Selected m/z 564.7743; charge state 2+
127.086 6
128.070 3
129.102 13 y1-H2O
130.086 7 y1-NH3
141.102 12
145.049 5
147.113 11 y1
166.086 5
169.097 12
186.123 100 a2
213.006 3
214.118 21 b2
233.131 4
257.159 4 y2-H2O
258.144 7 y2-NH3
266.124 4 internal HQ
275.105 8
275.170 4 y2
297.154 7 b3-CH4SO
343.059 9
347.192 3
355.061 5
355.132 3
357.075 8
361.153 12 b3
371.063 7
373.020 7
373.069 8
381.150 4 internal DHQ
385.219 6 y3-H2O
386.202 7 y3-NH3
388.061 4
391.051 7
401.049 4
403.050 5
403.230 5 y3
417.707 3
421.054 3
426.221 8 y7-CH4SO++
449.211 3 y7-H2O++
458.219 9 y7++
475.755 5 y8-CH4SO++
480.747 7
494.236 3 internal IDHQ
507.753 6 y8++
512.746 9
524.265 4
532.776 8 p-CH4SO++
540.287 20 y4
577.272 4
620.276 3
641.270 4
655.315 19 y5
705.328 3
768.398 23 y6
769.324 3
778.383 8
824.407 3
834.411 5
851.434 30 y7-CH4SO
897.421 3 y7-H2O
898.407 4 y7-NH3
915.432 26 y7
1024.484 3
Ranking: {"NVM(ox)IDHQQK": 0.99}
Calculated monoisotopic mass: 1127.5393 Da; Error: -4.7 ppm; Explained intensity: 66%; Bond coverage: 8 of 8; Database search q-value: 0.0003; Observed mass: 1127.534 Da; Order not fixed by the main ion series: none

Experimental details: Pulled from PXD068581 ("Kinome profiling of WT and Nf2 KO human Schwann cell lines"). The sample analysed here came from Homo sapiens. Recorded for this sample: strain: hTERT ipn02.3 2lambda Schwann cell line; material: cultured Schwann cells; genotype: NF2 knockout; clone: NF2 knockout clone 3; medium: DMEM with 10% fetal bovine serum; extract: multiplexed kinase inhibitor bead (MIB) enrichment. Peptides were generated by digestion with trypsin. Fragmentation was carried out by HCD, with Q Exactive HF as the instrument.